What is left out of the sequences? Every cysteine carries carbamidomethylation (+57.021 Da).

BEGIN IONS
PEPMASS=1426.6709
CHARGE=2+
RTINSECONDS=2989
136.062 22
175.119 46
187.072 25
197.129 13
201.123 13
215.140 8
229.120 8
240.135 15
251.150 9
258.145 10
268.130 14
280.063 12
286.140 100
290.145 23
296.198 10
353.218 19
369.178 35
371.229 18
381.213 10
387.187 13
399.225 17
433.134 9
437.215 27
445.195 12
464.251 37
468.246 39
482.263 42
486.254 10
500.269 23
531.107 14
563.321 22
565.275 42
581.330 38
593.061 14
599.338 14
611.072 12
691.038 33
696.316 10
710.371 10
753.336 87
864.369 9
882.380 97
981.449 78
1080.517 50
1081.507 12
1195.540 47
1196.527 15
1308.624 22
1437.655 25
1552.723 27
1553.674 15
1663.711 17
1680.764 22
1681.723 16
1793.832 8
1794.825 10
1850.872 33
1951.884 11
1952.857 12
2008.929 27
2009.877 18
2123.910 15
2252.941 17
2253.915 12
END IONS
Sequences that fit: unknown

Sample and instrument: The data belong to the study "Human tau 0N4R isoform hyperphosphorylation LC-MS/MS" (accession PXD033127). Sample organism: Homo sapiens. Experimental condition: material: recombinant tau 0N4R protein; genotype: wild type tau; treatment: PKA then GSK-3beta phosphorylation. enzyme=trypsin. Data acquired on Q Exactive.